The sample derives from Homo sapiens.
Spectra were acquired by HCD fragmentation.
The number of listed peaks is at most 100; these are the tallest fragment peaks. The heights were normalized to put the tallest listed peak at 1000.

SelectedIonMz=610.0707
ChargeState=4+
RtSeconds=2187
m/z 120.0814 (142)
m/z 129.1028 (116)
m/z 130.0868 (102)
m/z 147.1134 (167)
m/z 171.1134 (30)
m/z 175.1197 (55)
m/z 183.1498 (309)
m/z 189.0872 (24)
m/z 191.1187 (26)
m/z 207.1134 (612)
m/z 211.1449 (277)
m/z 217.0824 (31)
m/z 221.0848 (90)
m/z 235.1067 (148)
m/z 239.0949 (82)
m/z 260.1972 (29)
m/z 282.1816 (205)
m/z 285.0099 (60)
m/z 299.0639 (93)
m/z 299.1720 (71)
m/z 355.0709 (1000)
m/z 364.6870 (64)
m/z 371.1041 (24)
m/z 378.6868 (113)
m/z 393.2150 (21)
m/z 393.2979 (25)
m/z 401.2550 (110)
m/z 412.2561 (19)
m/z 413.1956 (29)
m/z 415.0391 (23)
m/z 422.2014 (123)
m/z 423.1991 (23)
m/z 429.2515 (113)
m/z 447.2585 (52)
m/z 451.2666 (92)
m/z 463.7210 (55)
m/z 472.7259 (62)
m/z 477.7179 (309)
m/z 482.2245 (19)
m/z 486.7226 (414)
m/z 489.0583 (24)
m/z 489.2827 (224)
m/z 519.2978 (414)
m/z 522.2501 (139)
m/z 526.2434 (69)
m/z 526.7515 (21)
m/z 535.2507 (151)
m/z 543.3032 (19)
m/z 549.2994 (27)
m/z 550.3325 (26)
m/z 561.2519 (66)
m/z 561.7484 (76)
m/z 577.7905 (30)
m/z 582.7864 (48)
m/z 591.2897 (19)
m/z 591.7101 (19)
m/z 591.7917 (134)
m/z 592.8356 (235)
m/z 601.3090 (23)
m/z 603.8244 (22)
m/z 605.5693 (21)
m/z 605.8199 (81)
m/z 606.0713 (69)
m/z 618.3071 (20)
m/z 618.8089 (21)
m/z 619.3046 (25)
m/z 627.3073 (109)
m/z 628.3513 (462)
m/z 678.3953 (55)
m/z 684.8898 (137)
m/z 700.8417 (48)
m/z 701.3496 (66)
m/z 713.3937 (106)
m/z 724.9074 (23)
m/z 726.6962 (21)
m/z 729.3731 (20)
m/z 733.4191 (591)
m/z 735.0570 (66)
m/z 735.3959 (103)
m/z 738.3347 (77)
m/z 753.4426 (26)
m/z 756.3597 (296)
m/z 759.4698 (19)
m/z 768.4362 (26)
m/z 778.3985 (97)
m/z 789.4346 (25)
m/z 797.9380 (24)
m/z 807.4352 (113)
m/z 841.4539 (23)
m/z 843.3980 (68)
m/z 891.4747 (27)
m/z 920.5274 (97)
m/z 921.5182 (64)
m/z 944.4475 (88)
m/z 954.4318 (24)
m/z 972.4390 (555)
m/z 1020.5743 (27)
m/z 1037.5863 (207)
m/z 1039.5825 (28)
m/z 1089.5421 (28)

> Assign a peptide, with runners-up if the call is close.
SFMRPHSEPLAFPARPGGAGNIK (confidence 99%)

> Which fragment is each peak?
F immonium	120.08
y1-H2O	129.10
y1-NH3	130.09
y1	147.11
PL-CO internal	183.15
SE-CO internal	189.09
a2	207.11
PL internal	211.14
SE internal	217.08
b2	235.11
y2	260.20
PLA internal	282.18
b6²⁺	378.69
b7-H2O²⁺	413.20
b7²⁺	422.20
PLAF internal	429.25
b8-H2O²⁺	477.72
b8²⁺	486.72
y15³⁺	489.28
y11²⁺	519.30
b4	522.25
b9-H2O²⁺	526.24
b9²⁺	535.25
b10-H2O²⁺	582.79
b10²⁺	591.79
y12²⁺	592.84
precursor-H2O⁴⁺	605.57
precursor-NH3⁴⁺	605.82
precursor-NH3⁴⁺+i	606.07
b11-H2O²⁺	618.31
b11-H2O²⁺+i	618.81
b5	619.30
b11²⁺	627.31
y13²⁺	628.35
y14²⁺	684.89
b12²⁺	700.84
b12²⁺+i	701.35
y8	713.39
y15-NH3²⁺	724.91
b21³⁺	726.70
y15²⁺	733.42
y21³⁺	735.06
y21³⁺+i	735.40
b6	756.36
y16-NH3²⁺	789.43
y16²⁺	797.94
y17²⁺	841.45
b7	843.40
a8	944.45
b8-H2O	954.43
b8	972.44
y11	1037.59
b21²⁺	1089.54

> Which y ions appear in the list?
y1, y2, y8, y11, y12, y13, y14, y15, y16, y17 and y21.

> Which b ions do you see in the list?
b2, b4, b5, b6, b7, b8, b9, b10, b11, b12 and b21.